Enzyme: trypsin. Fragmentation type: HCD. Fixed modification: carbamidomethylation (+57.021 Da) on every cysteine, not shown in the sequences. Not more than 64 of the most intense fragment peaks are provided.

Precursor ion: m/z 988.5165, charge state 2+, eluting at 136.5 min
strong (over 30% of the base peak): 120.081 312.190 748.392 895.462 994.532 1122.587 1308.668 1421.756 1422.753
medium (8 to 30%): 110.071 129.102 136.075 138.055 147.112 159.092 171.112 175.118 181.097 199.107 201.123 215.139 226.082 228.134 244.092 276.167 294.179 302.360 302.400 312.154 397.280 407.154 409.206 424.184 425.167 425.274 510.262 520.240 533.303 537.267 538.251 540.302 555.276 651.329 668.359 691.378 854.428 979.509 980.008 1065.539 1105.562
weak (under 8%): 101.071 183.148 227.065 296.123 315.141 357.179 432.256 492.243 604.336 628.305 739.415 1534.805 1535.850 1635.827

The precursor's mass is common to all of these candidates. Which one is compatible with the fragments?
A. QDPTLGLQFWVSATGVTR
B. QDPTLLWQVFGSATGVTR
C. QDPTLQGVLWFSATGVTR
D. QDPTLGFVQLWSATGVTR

Answer: B
Matched b and y ions by option: 11 for A, 15 for B, 11 for C and 11 for D.

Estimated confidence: 0.99
Matched peaks:
ion	m/z
a(1)+	101.071
imm(F)	120.081
imm(W)	159.092
internal PT-CO	171.112
y(1)+	175.118
internal PT-H2O	181.097
internal PT	199.107
internal VT	201.123
internal TL	215.139
b(2)-H2O+	226.082
b(2)-NH3+	227.065
internal QV	228.134
b(2)+	244.092
y(2)+	276.167
internal PTL-H2O	294.179
internal PTL	312.190
internal WQ	315.141
b(4)-H2O+	424.184
b(4)-NH3+	425.167
internal PTLL	425.274
y(4)+	432.256
y(5)+	533.303
b(5)-H2O+	537.267
b(5)-NH3+	538.251
b(5)+	555.276
y(6)+	604.336
b(6)-NH3+	651.329
b(6)+	668.359
y(7)+	691.378
internal PTLLWQ	739.415
y(8)+	748.392
y(9)+	895.462
p-H2O++	979.509
p-NH3++	980.008
y(10)+	994.532
y(11)-NH3+	1105.562
y(11)+	1122.587
y(12)+	1308.668
y(13)+	1421.756
y(13)+ M+1	1422.753